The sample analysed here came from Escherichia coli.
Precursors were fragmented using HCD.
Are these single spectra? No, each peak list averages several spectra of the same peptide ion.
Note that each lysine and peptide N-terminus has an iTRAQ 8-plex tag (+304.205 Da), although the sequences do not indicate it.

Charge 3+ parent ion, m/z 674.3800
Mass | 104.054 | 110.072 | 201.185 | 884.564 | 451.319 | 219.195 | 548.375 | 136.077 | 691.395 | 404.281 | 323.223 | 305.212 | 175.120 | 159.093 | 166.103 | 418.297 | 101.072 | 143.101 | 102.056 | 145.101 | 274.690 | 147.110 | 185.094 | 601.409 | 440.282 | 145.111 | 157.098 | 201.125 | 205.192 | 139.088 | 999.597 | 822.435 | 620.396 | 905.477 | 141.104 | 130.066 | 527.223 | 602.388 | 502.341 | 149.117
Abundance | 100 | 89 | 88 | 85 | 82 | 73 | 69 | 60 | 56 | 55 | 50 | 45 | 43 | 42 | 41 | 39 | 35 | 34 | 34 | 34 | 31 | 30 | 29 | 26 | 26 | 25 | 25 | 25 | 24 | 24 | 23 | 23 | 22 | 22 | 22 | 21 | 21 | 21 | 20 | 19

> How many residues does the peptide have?
16 amino acid residues.

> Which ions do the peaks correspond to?
imm M (104.054); y8 (884.564); b4 (691.395); b1 (404.281); intact tag (305.212); y1 (175.120); imm E (102.056); y5 (601.409); y9 (999.597); b5 (822.435); b6-18 (905.477); y4 (502.341)

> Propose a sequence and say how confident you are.
VTGEMTVDPSVVTLLR 0.99

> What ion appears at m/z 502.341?
m/z 502.341 corresponds to y4, i.e. the last 4 residues (TLLR), charge 1+.

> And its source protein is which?
Lipophilic envelope-spanning tunnel protein B (letB, P76272), residues 321 to 336.